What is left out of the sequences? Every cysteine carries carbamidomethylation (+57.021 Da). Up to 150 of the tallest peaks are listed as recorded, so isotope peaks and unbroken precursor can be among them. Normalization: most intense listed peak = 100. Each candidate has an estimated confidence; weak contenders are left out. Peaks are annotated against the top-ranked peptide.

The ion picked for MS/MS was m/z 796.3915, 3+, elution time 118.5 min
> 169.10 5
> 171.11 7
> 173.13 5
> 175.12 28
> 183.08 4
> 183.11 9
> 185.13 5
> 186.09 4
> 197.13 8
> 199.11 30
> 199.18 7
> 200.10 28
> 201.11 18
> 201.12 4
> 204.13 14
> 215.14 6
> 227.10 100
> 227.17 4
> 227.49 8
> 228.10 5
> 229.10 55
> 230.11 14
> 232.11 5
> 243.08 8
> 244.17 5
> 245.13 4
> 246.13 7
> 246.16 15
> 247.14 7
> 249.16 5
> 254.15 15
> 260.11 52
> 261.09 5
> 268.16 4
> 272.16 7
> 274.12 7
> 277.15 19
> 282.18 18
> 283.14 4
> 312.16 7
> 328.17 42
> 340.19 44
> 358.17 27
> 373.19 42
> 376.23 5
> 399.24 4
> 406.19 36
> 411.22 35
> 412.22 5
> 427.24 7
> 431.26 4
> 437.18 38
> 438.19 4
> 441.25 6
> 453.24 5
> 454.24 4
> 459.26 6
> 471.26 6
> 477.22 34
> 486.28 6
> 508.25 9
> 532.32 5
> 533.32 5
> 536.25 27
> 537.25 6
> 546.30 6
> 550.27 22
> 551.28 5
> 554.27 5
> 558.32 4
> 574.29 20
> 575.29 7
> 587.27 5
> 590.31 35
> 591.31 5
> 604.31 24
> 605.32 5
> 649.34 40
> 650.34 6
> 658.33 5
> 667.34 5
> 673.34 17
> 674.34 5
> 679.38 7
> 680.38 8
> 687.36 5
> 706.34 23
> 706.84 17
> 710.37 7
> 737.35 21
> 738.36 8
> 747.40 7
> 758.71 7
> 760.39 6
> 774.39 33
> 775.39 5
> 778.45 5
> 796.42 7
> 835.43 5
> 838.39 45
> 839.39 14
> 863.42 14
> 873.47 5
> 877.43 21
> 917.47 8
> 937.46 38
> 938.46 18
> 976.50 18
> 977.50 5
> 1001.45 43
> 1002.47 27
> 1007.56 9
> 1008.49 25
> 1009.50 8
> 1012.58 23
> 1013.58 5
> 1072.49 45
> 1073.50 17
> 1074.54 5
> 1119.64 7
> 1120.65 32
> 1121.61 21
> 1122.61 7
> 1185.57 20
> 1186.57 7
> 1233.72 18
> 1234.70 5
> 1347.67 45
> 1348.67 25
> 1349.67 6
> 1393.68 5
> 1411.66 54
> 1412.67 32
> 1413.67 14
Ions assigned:
1411.66  y12
260.11  b2
1347.67  y12-CH4SO
838.39  y7
1072.49  y9
340.19  internal-PEL
1001.45  y8
328.17  internal-PMV
373.19  b3
649.34  b5
437.18  internal-CIY
937.46  y8-CH4SO
406.19  y3
411.22  internal-PELA
590.31  y5
477.22  y4
774.39  y7-CH4SO
1412.67  y12 M+1
175.12  y1
536.25  b4
1348.67  y12-CH4SO M+1
1008.49  y9-CH4SO
706.34  y12 2+
550.27  internal-CIYL
737.35  y6
877.43  b7
574.29  internal-PELAY
1185.57  y10
976.50  b8
938.46  y8-CH4SO M+1
1073.50  y9 M+1
673.34  y6-CH4SO
706.84  y12 2+ M+1
246.16  y2
1413.67  y12 M+2
1009.50  y9-CH4SO M+1
917.47  y16-H2O 2+
1186.57  y10 M+1
575.29  internal-PELAY M+1
441.25  internal-LPMV
1349.67  y12-CH4SO M+2
650.34  b5 M+1
232.11  a2
674.34  y12-CH4SO 2+
775.39  y7-CH4SO M+1
977.50  b8 M+1
554.27  internal-PMVPE
591.31  y5 M+1
412.22  internal-PELA M+1
438.19  internal-CIY M+1
Best candidate: VCIYLPMVPELAYTM(+15.99)LACAR
How sure: 99%
Mods: oxidation on M15 | Formula: C106H171N25O29S4 | Calculated mass: 2386.1557 Da | Error: -1.3 ppm | Share of listed intensity explained: 57% | Cleavages seen: 16 of 19 | Protein: Acetyl-coenzyme A synthetase (acsA, Q1D030) | Organism: Myxococcus xanthus | Measured neutral mass: 2386.153 Da

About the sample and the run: The sample analysed here came from Myxococcus xanthus DK 1622. Enzymatic digestion was performed using trypsin. For these measurements the instrument was Q Exactive.